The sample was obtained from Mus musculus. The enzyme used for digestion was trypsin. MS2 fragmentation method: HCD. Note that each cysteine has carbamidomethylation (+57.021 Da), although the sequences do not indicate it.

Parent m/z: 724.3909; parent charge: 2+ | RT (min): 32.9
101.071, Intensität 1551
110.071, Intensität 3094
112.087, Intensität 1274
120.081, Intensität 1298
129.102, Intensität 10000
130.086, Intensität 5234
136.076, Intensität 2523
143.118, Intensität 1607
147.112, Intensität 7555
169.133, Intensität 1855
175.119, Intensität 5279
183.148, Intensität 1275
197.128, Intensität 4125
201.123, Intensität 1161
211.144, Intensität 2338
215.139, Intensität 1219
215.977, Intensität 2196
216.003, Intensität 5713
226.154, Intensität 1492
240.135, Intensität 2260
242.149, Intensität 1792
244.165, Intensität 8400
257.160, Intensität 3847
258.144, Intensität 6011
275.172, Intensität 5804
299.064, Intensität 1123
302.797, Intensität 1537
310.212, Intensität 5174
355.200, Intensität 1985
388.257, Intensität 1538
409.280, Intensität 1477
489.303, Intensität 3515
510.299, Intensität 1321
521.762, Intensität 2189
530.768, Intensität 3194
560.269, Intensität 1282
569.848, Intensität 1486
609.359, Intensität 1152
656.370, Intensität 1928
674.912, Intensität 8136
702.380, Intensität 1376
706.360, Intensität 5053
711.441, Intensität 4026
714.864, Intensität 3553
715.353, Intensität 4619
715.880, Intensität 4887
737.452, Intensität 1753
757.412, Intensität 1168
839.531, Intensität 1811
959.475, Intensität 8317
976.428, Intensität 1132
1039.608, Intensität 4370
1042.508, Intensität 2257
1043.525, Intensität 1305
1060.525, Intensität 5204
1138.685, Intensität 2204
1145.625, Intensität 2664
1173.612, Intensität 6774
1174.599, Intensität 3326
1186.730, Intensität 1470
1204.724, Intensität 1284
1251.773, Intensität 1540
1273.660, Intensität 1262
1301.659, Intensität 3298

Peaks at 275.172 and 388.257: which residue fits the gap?
Gap of 113.085 observed, consistent with residue mass 113.084 for leucine or isoleucine (L/I).

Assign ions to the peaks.
147.112 [y1]; 275.172 [y2]; 388.257 [y3]; 489.303 [y4]; 656.370 [b6]; 757.412 [b7]; 959.475 [b9]; 1060.525 [b10]; 530.768 [b10++]; 1173.612 [b11]; 1301.659 [b12]; 129.102 [y1-H2O]; 130.086 [y1-NH3]; 257.160 [y2-H2O]; 258.144 [y2-NH3]; 1042.508 [b10-H2O]; 521.762 [b10-H2O++]; 143.118 [a2]; 715.880 [precursor-NH3++]; 101.071 [imm(Q)]; 112.087 [imm(R-NH3)]

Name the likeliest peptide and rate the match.
- GLRTEVTSDTLQK: 99%
Probable co-eluting peptide: VPLVAEKPLKEPK (2+), giving 197.128 [b2]; 244.165 [y2]; 310.212 [b3]; 409.280 [b4]; 609.359 [b6]; 711.441 [y6]; 737.452 [b7]; 839.531 [y7]; 1039.608 [y9]; 1138.685 [y10]; 1204.724 [b11]; 1251.773 [y11]